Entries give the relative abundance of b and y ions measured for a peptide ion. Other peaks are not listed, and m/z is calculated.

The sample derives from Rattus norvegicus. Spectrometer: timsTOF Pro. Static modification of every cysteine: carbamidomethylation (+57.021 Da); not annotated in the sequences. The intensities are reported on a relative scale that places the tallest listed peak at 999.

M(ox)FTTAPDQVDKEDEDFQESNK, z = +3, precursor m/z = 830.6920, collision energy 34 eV
<pre>
295.111:918 = b2
396.159:846 = b3
568.244:581 = b5
747.824:805 = b13++
812.346:816 = b14++
961.916:846 = y16++
996.427:999 = y8
997.435:530 = y17++
1047.958:357 = y18++
1098.482:887 = y19++
1111.454:265 = y9
1240.496:591 = y10
1368.591:92 = y11
</pre>

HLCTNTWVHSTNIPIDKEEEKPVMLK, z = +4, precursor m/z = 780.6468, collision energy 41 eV
<pre>
251.150:400 = b2
260.197:551 = y2
551.794:655 = y9++
575.267:999 = b9++
587.359:647 = y5
626.271:480 = b5
669.306:559 = b11++
673.355:440 = y11++
715.453:144 = y6
726.328:519 = b12++
727.319:384 = b6
778.424:551 = y13++
782.870:695 = b13++
844.496:647 = y7
913.398:216 = b7
973.539:431 = y8
986.027:360 = y17++
1012.467:424 = b8
1102.581:352 = y9
1149.526:256 = b9
</pre>

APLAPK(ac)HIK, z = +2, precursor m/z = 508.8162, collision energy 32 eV
<pre>
260.197:277 = y2
282.181:504 = b3
353.218:441 = b4
397.256:308 = y3
567.361:129 = y4
620.377:232 = b6
664.414:691 = y5
735.451:482 = y6
757.436:112 = b7
848.535:999 = y7
870.520:245 = b8
945.588:294 = y8
</pre>

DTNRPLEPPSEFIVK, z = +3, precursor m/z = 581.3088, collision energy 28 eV
<pre>
359.265:739 = y3
410.234:746 = y7++
413.706:553 = b7++
458.761:593 = y8++
487.226:320 = b4
506.334:326 = y4
523.282:733 = y9++
697.363:340 = b6
722.408:353 = y6
763.422:393 = y13++
798.407:360 = b14++
819.461:293 = y7
826.405:999 = b7
916.514:486 = y8
</pre>

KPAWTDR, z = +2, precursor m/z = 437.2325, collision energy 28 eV
<pre>
290.146:659 = y2
391.194:714 = y3
577.273:544 = y4
648.310:442 = y5
745.363:999 = y6
</pre>

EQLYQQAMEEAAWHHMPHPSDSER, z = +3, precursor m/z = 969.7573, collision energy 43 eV
<pre>
258.108:696 = b2
371.193:509 = b3
528.232:656 = y9++
596.762:186 = y10++
665.291:333 = y11++
690.305:264 = y6
758.331:989 = y12++
790.373:441 = b6
793.849:588 = y13++
924.417:98 = y8
958.411:999 = y16++
1059.449:696 = y18++
1109.483:578 = b18++
1192.516:362 = y10
1269.040:441 = y21++
1329.575:323 = y11
</pre>

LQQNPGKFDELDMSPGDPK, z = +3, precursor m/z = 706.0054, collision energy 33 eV
<pre>
242.150:862 = b2
244.166:556 = y2
370.208:644 = b3
484.251:588 = b4
513.267:693 = y5
514.762:919 = b9++
579.283:588 = b10++
581.304:459 = b5
600.299:765 = y6
638.326:362 = b6
693.338:999 = b12++
731.339:814 = y7
758.859:612 = b13++
766.421:72 = b7
768.356:741 = y14++
816.882:781 = y15++
846.366:685 = y8
873.904:72 = y16++
937.933:620 = y17++
959.450:97 = y9
1028.516:346 = b9
1157.559:508 = b10
</pre>

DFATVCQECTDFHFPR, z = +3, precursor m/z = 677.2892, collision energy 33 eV
<pre>
263.103:779 = b2
334.140:538 = b3
419.240:999 = y3
435.187:604 = b4
556.299:889 = y4
604.761:845 = y9++
668.791:637 = y10++
703.367:724 = y5
748.806:988 = y11++
798.340:834 = y12++
848.864:834 = y13++
884.383:736 = y14++
919.442:516 = y7
1079.473:505 = y8
1208.515:702 = y9
</pre>

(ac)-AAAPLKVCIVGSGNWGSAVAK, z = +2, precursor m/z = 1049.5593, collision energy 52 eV
<pre>
475.287:591 = y5
532.309:999 = y6
594.361:489 = b6
693.429:550 = b7
976.485:469 = y10
1033.506:377 = y11
1065.613:112 = b10
1132.575:316 = y12
1504.758:826 = y15
</pre>

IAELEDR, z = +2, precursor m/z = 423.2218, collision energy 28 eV
<pre>
290.146:395 = y2
419.188:924 = y3
427.255:500 = b4
532.273:745 = y4
661.315:999 = y5
732.352:365 = y6
</pre>

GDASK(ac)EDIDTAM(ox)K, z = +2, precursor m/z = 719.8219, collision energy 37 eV
<pre>
244.093:147 = b3
294.148:179 = y2
331.125:204 = b4
365.185:145 = y3
466.233:255 = y4
501.230:360 = b5
581.260:999 = y5
630.273:407 = b6
694.344:354 = y6
745.300:202 = b7
809.371:921 = y7
858.384:186 = b8
938.414:595 = y8
973.411:69 = b9
1074.459:23 = b10
1108.519:207 = y9
1145.496:129 = b11
1195.551:175 = y10
1266.588:87 = y11
1292.531:51 = b12
</pre>

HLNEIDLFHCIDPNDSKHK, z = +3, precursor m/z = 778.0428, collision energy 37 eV
<pre>
251.150:734 = b2
284.172:444 = y2
499.299:537 = y4
560.283:456 = b9++
607.285:623 = y10++
607.320:308 = b5
614.326:259 = y5
640.298:721 = b10++
675.815:752 = y11++
696.840:265 = b11++
722.347:518 = b6
749.349:308 = y12++
754.354:808 = b12++
802.880:333 = b13++
805.891:364 = y13++
825.421:703 = y7
835.431:117 = b7
917.415:697 = b15++
919.946:999 = y15++
940.448:364 = y8
982.499:500 = b8
1024.978:370 = b17++
1041.489:296 = y17++
1053.532:321 = y9
1098.031:752 = y18++
1119.558:68 = b9
1213.563:240 = y10
1350.622:370 = y11
</pre>